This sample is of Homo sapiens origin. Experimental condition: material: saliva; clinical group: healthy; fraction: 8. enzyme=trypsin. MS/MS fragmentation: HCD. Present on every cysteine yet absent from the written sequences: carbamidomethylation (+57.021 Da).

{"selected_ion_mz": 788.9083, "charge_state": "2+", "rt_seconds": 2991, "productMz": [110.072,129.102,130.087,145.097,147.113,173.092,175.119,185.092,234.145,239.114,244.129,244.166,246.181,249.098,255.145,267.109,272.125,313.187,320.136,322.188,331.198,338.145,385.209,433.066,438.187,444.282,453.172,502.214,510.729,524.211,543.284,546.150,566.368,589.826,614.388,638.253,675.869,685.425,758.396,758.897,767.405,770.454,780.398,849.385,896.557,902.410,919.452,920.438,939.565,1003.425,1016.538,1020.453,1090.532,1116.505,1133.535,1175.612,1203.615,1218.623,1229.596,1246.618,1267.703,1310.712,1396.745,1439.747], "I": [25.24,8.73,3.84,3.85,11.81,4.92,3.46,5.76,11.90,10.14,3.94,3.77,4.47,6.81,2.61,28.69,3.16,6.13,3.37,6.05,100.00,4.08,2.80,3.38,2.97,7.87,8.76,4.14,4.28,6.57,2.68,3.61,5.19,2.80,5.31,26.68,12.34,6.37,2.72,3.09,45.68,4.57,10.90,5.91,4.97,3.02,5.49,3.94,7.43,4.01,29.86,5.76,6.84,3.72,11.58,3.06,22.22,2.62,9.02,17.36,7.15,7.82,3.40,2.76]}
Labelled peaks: 147.113 = y1 +K; 234.145 = y2 +S; 331.198 = y3 +P; 444.282 = y4 +I; 614.388 = y6 +GL; 685.425 = y7 +A; 939.565 = y9 +PR[+0.9840]; 1310.712 = y13; 1439.747 = y14 +E; 267.109 = b2 +HE; 338.145 = b3 +A; 453.172 = b4 +D; 524.211 = b5 +A; 638.253 = b6 +N; 1020.453 = b10; 510.729 = b10++; 1133.535 = b11 +L; 1246.618 = b12 +I; 129.102 = y1-H2O; 130.087 = y1-NH3; 313.187 = y3-H2O; 249.098 = b2-H2O; 320.136 = b3-H2O; 438.187 = b8-NH3++; 1003.425 = b10-NH3; 502.214 = b10-NH3++; 1116.505 = b11-NH3; 1229.596 = b12-NH3; 239.114 = a2; 1218.623 = a12; 780.398 = p-NH3++; 185.092 = int PS; 255.145 = int PR[+0.9840]; 110.072 = imm. H
Hits:
1) HEADANPR[+0.9840]AGLIPSK	confident, 98%
Modifications: citrullination on R8
Chemical formula: C67H109N21O23
Theoretical neutral mass: 1575.8005 Da
Precursor mass error: +1.0 ppm
Share of listed intensity explained: 64%
Backbone bonds with an ion: 13 of 14
From protein: MAGUK p55 subfamily member 7 (MPP7, Q5T2T1)
Protein positions: 277-291
Organism: Homo sapiens